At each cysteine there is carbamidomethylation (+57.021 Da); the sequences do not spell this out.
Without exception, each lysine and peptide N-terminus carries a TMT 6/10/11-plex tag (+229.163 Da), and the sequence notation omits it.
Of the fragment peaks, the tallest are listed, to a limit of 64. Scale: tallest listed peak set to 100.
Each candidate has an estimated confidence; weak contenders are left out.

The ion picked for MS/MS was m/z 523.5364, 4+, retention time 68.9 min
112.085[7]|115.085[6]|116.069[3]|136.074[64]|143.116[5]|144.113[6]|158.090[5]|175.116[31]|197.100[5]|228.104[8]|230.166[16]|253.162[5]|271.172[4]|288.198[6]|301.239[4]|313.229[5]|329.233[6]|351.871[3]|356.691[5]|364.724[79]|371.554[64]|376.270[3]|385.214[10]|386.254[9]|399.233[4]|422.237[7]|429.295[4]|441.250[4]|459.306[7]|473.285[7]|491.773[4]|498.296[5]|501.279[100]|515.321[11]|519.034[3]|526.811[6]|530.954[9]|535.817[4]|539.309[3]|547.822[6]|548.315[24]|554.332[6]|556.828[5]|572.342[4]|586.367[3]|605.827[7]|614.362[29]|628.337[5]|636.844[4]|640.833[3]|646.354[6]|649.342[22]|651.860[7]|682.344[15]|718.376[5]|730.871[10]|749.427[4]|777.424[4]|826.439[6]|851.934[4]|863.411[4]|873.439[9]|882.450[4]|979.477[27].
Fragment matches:
y1 +R	175.12
y2 +L	288.20
y4 +NL	515.32
y6^2 +GR	364.72
y7^2 +D	422.24
y9^2 +LR	556.83
y9^3	371.55
y13^3	530.95
b1 +V	329.23
b2 +G	386.25
b3 +D	501.28
b4 +L	614.36
b5 +Y	777.42
b7 +SD	979.48
b10^2 +LRD	682.34
y1-NH3	158.09
y2-NH3	271.17
y4-NH3	498.30
y7-NH3	826.44
y8-NH3^2	491.77
y9-H2O^2	547.82
y9-NH3^2	548.32
y10-NH3^2	605.83
y11-NH3^2	649.34
y12-NH3^2	730.87
y15-NH3^2	873.44
a1	301.24
a3	473.29
a4	586.37
a5	749.43
parent-H2O^4	519.03
internal-DLR	385.21
internal-GRNL	441.25
imm R-NH3	112.09
imm Y	136.07
intact tag	230.17
Candidates, best first:
#1 VGDLYSDLRDGRNLLR, 99%
Mods: only the fixed ones | Monoisotopic mass: 2090.1435 Da | Share of listed intensity explained: 83% | Bonds covered: 11 of 15 | From protein: Spectrin beta chain (Sptbn2, Q68FG2) | Residues: 78-93 | Measured neutral mass: 2090.116 Da | Order not shown by the fragments: S6-D7, L8-R9, G11-R12, N13-L14

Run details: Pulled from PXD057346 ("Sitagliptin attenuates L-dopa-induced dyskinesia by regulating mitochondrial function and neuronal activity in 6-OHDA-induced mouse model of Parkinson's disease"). Material from Mus musculus was analysed. Recorded for this sample: run type: fraction series; material: striatum; mixed conditions: vehicle + L-dopa and sitagliptin + L-dopa; fraction: fraction 07. Proteolytic enzyme: trypsin. How were the spectra acquired? On Orbitrap Exploris 240, using HCD.